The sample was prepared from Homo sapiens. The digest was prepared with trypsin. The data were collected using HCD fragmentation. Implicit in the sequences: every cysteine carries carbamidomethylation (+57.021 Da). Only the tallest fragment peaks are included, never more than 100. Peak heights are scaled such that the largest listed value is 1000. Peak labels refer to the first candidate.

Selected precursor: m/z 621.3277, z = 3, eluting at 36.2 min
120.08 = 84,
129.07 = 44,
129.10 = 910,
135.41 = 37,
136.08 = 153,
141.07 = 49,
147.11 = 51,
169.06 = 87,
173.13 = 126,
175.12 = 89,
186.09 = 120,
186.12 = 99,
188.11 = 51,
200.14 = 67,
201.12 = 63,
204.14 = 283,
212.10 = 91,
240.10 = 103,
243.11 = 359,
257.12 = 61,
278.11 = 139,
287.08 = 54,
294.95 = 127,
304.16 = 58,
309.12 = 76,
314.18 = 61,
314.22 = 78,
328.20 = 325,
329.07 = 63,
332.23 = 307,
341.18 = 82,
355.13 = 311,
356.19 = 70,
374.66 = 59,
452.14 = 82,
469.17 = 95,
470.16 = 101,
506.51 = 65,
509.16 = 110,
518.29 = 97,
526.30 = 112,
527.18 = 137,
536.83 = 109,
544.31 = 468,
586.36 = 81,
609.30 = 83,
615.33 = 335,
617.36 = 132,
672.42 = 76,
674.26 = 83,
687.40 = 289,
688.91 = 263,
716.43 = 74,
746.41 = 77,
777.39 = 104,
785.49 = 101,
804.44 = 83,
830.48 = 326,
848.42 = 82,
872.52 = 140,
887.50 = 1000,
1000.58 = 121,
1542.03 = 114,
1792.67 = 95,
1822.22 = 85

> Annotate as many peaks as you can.
mz,ion
147.11,y1 +K
204.14,y2 +G
332.23,y3 +K
544.31,y5 +PD
672.42,y6 +K
785.49,y7 +L
872.52,y8 +S
536.83,y10²⁺ +TV
586.36,y11²⁺ +V
186.09,b2 +QG
257.12,b3 +A
129.10,y1-H2O
186.12,y2-H2O
314.22,y3-H2O
526.30,y5-H2O
328.20,y6-NH3²⁺
169.06,b2-NH3
240.10,b3-NH3
355.13,b4-NH3
469.17,b5-H2O
470.16,b5-NH3
527.18,b6-NH3
615.33,parent-H2O³⁺
341.18,internal-KPD
120.08,F immonium

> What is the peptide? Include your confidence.
1. QGADDGFVTVSLKPDKGK (firm)

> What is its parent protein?
TBC1 domain family member 9 (TBC1D9, Q6ZT07), residues 976 to 993.

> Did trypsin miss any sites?
After K16; 1 in total.

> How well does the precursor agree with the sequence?
The calculated m/z comes out at 621.3267, for an error of +1.7 ppm.

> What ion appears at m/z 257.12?
You are looking at b3 at m/z 257.12, which corresponds to the first 3 residues (QGA), charge 1+.